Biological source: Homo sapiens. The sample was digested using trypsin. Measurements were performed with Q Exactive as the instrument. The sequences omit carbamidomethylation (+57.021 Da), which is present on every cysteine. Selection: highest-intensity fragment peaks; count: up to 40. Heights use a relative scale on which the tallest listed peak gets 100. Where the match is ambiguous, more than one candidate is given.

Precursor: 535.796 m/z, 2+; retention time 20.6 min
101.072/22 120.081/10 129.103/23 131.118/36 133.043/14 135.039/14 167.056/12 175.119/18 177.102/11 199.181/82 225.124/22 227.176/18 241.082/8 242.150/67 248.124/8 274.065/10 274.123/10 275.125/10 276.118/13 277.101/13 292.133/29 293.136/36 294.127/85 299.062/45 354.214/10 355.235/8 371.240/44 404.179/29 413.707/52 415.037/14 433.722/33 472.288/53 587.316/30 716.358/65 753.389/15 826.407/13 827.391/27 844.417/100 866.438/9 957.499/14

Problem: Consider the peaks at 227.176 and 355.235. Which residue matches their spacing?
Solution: The peaks are 128.059 apart, matching glutamine (Q) with residue mass 128.059.

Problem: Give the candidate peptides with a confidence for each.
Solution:
1) LLQEDTPVR (confidence 0.99)

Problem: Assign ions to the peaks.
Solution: y(1) (175.12) | y(3) (371.24) | y(4) (472.29) | y(5) (587.32) | y(6) (716.36) | y(7) (844.42) | y(8) (957.50) | b(2) (227.18) | b(3) (355.24) | y(3)-NH3 (354.21) | y(7)-H2O (826.41) | y(7)-NH3 (827.39) | y(7)-H2O++ (413.71) | a(2) (199.18) | internal LQ (242.15) | imm. Q (101.07)

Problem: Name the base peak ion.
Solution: The ion y(7) accounts for m/z 844.417: the last 7 residues (QEDTPVR), charge 1+.

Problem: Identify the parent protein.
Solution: Isoform 3 of Periostin (POSTN, Q15063-3), residues 752 to 760.

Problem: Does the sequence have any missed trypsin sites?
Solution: No site was missed.